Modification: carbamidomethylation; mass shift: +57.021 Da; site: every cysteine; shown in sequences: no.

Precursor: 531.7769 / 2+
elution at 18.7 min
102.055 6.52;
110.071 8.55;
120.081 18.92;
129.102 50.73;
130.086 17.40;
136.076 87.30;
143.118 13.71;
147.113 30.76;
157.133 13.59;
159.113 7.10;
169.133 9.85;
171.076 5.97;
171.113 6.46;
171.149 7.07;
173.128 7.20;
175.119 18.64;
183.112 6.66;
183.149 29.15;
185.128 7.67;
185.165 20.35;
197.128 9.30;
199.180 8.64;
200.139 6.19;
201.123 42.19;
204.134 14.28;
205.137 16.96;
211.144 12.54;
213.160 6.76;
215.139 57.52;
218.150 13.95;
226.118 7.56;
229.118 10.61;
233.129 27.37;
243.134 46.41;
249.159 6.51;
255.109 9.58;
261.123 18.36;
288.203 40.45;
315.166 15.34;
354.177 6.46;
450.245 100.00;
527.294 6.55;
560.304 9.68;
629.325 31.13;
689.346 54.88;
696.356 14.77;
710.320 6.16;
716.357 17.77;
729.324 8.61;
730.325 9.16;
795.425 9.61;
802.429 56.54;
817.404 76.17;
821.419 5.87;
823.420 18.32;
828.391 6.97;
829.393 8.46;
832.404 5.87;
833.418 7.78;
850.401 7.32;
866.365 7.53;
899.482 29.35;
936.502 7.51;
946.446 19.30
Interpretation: YPIEENVAK
Confidence in the match: 99%
Alternative assignments: none close
PTMs: none
Chemical formula: C48H75N11O16
Monoisotopic mass: 1061.5393 Da
Matched intensity: 43%
Bonds covered: 6 of 8
Observed mass: 1061.539 Da
Specificity: one end was not made by the enzyme
Order taken from the database: E5-V7
Explained peaks:
102.055	imm E
129.102	y1-H2O
130.086	y1-NH3
136.076	imm Y
147.113	y1
200.139	y2-H2O
201.123	y2-NH3
218.150	y2
233.129	a2
261.123	b2
450.245	y8 2+
560.304	y5
689.346	y6
802.429	y7
899.482	y8

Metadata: Protease: trypsin. Run on Orbitrap Fusion, fragmented with HCD.